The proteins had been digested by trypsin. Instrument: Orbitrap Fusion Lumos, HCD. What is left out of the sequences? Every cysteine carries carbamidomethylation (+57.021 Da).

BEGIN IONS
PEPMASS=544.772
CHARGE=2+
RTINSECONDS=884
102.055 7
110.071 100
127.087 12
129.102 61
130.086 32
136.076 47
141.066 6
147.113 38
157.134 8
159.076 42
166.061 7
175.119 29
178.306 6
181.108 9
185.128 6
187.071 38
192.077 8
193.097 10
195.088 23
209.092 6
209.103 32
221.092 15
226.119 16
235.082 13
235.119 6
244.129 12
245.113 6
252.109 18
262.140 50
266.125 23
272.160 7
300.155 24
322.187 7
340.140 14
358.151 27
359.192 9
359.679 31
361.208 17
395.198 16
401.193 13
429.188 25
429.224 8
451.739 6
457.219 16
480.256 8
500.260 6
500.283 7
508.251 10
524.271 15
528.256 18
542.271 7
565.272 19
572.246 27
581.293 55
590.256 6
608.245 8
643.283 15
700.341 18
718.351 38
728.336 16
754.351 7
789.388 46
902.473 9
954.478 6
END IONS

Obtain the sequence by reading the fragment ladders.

The 2+ precursor ion, m/z 544.772, has neutral mass 1087.529 Da.

y-ion ladder, read starting at the C-terminus, from H2O plus a proton (19.018):
y1 147.113: +128.095 = K
y2 262.140: +115.027 = D
y3 361.208: +99.068 = V
y4 524.271: +163.063 = Y
y5 581.293: +57.022 = G
y6 718.351: +137.058 = H
y7 789.388: +71.037 = A
y8 902.473: +113.085 = L/I
Remaining mass between the last y ion and MH+: 186.06 = a gap that may be W, or A + D, or E + G (this step gives no order)

The b ions, taken from the N-terminus, build up from a proton (1.007):
b ion 187.071: +186.064 = a gap that may be W, or A + D, or E + G (this step gives no order)
b ion 300.155: +113.084 = L/I
b ion 508.251: +208.096 = a gap that may be A + H (this step gives no order)
b ion 565.272: +57.021 = G
b ion 728.336: +163.064 = Y
Subtract the last b ion from the whole peptide (MH+, less water): 342.19 = a gap that may be R + W (this step gives no order)

Combined: {186.064}LAHGYVDK. These steps give only the mass of each gap. Mass does not tell L from I, so L stands for either.

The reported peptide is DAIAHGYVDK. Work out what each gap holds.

186.064 = DA (calculated 186.064)
The whole peptide comes to 1087.530 Da, against 1087.529 measured.

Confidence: 99%
Labelled peaks: 110.071 (H immonium), 129.102 (y1-H2O+), 130.086 (y1-NH3+), 136.076 (Y immonium), 147.113 (y1+), 157.134 (int. AI-CO), 159.076 (a2+), 181.108 (int. AH-CO), 185.128 (int. AI), 187.071 (b2+), 193.097 (int. GY-CO), 195.088 (int. HG), 209.103 (int. AH), 221.092 (int. GY), 244.129 (y2-H2O+), 245.113 (y2-NH3+), 262.140 (y2+), 266.125 (int. AHG), 272.160 (a3+), 300.155 (b3+), 322.187 (int. IAH), 358.151 (int. HGY), 359.679 (y6++), 361.208 (y3+), 395.198 (y7++), 429.188 (int. AHGY), 451.739 (y8++), 457.219 (int. HGYV), 480.256 (a5+), 508.251 (b5+), 524.271 (y4+), 565.272 (b6+), 581.293 (y5+), 700.341 (y6-H2O+), 718.351 (y6+), 728.336 (b7+), 789.388 (y7+), 902.473 (y8+)